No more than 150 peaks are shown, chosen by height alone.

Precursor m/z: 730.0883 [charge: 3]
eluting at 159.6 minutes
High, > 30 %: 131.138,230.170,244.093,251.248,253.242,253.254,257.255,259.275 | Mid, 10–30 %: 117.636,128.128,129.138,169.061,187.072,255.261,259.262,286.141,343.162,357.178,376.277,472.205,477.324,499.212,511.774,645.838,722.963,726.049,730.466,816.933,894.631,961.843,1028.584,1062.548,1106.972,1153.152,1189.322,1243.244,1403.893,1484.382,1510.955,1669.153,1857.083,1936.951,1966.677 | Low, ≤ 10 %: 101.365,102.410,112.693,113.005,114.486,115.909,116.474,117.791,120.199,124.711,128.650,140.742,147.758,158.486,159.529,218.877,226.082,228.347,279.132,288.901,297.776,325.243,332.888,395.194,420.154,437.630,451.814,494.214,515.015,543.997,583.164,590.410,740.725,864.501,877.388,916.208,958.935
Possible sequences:
1. (+42.01)-SGGLDVLALK(+229.16)EEDITK(+229.16) (confidence 90%)
PTMs: acetylation on the N-terminus, a TMT 6/10/11-plex tag on K10 and a TMT 6/10/11-plex tag on K16
Elemental formula: C91[13C]8H168N20[15N]2O32
Precursor mass error: +1.2 ppm
Explained intensity: 25%
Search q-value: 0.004
Protein match: Small ribosomal subunit protein uS2 (MGAL_10B014739, A0A8B6EKC0)
Organism: Mytilus galloprovincialis
Measured neutral mass: 2187.243 Da
Order not shown by the fragments: S1-G2, V6-D13
Peaks accounted for: 376.28 (y1), 477.32 (y2), 590.41 (y3), 187.07 (b2), 244.09 (b3), 357.18 (b4), 472.21 (b5), 169.06 (b2-H2O), 226.08 (b3-H2O), 230.17 (tag ion), 128.13 (reporter ion), 129.14 (reporter ion), 131.14 (reporter ion)

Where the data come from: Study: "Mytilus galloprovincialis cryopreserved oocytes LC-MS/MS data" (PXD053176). organism=Mytilus galloprovincialis. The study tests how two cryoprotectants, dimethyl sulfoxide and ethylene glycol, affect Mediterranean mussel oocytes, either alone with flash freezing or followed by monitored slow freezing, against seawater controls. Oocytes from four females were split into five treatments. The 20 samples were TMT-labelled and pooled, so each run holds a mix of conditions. The sample: material: oocytes; multiplexed conditions: seawater control, DMSO 1.5 M, ethylene glycol 1.5 M, each cryoprotectant with flash freezing or monitored slow freezing; fraction: 4. Digested with trypsin. The measurements were made on LTQ Orbitrap Elite.